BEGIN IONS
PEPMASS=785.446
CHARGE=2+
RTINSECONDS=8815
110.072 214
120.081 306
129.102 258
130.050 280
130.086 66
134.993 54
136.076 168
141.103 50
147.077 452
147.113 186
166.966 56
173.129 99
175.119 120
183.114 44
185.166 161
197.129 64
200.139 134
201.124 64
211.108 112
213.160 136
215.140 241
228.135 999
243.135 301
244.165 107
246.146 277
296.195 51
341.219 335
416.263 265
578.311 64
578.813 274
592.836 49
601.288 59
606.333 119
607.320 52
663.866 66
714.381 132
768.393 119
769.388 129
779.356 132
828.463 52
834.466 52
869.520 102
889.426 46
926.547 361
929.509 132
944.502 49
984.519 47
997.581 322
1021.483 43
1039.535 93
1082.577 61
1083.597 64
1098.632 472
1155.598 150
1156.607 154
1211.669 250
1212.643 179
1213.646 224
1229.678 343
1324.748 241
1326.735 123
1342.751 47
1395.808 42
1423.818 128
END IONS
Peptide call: LNIMTAGSRGPLLVQ
Reliability: 99%
Molecular formula: C68H120N20O20S
Intensity explained: 54%
Backbone bonds with an ion: 10 of 14
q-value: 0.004
Organism: Mus musculus
Observed mass: 1568.877 Da
Peptide ends: one end was not made by the enzyme
Residues whose order the peaks leave open: L1-N2, S8-R9, G10-L12
Fragment matches: 228.135: b2, 1098.632: y11, 147.077: y1, 926.547: y9, 1229.678: y12, 341.219: b3, 997.581: y10, 130.050: y1-NH3, 246.146: y2, 1211.669: b12, 1324.748: b13, 1213.646: y12-NH3 13C, 1212.643: y12-NH3, 185.166: LV-CO internal, 213.160: LV internal, 200.139: a2, 1423.818: b14, 606.333: b12²⁺, 211.108: b2-NH3, 869.520: y8, 944.502: b9, 1342.751: y13

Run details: Organism of origin: Mus musculus. Sample details: material: primary hepatocytes; genotype: liver-specific Cluh knockout. Cleaved with trypsin. MS instrument: Q Exactive | fragmentation: HCD.